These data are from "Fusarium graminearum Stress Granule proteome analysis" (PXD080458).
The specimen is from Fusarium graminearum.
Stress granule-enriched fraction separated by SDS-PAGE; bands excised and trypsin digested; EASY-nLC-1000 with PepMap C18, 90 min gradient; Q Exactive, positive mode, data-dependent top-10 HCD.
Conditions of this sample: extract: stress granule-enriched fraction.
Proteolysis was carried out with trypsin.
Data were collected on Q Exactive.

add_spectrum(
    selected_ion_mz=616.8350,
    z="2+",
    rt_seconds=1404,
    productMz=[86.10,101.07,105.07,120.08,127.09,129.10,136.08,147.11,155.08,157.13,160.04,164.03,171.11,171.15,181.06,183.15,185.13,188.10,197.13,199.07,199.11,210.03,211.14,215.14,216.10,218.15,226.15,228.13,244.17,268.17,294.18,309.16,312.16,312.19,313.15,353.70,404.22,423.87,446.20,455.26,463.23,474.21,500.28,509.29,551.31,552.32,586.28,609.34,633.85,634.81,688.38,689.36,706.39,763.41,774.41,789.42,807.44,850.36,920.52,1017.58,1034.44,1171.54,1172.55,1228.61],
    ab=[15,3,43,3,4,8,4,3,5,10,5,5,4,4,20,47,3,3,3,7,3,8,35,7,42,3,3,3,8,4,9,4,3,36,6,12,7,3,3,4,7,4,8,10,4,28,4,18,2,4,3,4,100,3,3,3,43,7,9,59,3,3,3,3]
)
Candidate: SQPITPGPPNPK (high)
Modified residues: none | Formula: C55H89N15O17 | Monoisotopic mass: 1231.6561 Da | Backbone bonds with an ion: 9 of 11 | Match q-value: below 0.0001 | Protein match: Translocation protein SEC62 (FUG_LOCUS356155, A0A4U9FCM9) | Location: 102-113 | Taxon: Gibberella zeae | Measured neutral mass: 1231.655 Da
Peak labels:
706.39 → y(7)
1017.58 → y(10)
183.15 → internal PI-CO
807.44 → y(8)
216.10 → b(2)
312.19 → internal PIT
211.14 → internal PI
552.32 → y(5)
609.34 → y(6)
86.10 → imm L/I
353.70 → y(7)(2+)
509.29 → y(10)(2+)
294.18 → internal PIT-H2O
920.52 → y(9)
500.28 → y(10)-H2O(2+)
129.10 → y(1)-H2O
244.17 → y(2)
404.22 → y(8)(2+)
215.14 → internal IT
199.07 → b(2)-NH3
463.23 → internal PGPPN
313.15 → b(3)
155.08 → internal PG
689.36 → y(7)-NH3
455.26 → y(4)
127.09 → internal PG-CO
309.16 → internal PPN
171.11 → internal TP-CO
147.11 → y(1)
101.07 → imm Q
199.11 → internal TP
226.15 → y(2)-H2O
188.10 → a(2)
197.13 → internal IT-H2O